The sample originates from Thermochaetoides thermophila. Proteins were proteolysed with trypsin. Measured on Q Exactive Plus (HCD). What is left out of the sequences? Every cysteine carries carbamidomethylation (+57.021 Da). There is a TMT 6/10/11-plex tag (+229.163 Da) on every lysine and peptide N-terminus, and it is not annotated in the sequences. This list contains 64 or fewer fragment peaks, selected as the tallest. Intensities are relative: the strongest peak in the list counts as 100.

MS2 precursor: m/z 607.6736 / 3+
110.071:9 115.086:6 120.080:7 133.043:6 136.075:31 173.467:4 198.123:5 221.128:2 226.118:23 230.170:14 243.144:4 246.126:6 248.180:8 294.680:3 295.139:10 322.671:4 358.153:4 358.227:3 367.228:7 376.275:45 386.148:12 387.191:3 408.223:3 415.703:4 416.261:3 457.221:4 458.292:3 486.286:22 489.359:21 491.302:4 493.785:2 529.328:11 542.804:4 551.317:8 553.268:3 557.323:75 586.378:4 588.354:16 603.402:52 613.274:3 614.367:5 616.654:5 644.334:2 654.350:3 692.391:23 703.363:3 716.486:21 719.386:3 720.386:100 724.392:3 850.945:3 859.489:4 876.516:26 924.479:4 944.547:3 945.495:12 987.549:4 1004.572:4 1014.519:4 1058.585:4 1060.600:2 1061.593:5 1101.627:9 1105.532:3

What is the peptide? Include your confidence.
GAQAYPQCINIK
Confidence in the match: very high

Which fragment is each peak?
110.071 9 ?
115.086 6 ?
120.080 7 ?
133.043 6 imm(C(cam))
136.075 31 imm(Y)
173.467 4 ?
198.123 5 int. PQ-CO
221.128 2 ?
226.118 23 int. PQ
230.170 14 whole tag
243.144 4 ?
246.126 6 ?
248.180 8 ?
294.680 3 ?
295.139 10 ?
322.671 4 ?
358.153 4 ?
358.227 3 b2
367.228 7 ?
376.275 45 y1
386.148 12 int. PQC
387.191 3 ?
408.223 3 ?
415.703 4 ?
416.261 3 ?
457.221 4 ?
458.292 3 a3
486.286 22 b3
489.359 21 y2
491.302 4 ?
493.785 2 ?
529.328 11 a4
542.804 4 y7-NH3^2+
551.317 8 y7^2+
553.268 3 ?
557.323 75 b4
586.378 4 y3-NH3
588.354 16 ?
603.402 52 y3
613.274 3 int. PQCIN
614.367 5 ?
616.654 5 ?
644.334 2 ?
654.350 3 ?
692.391 23 a5
703.363 3 b5-NH3
716.486 21 y4
719.386 3 ?
720.386 100 b5
724.392 3 ?
850.945 3 ?
859.489 4 y5-NH3
876.516 26 y5
924.479 4 ?
944.547 3 ?
945.495 12 b7
987.549 4 y6-NH3
1004.572 4 y6
1014.519 4 ?
1058.585 4 ?
1060.600 2 ?
1061.593 5 ?
1101.627 9 y7
1105.532 3 b8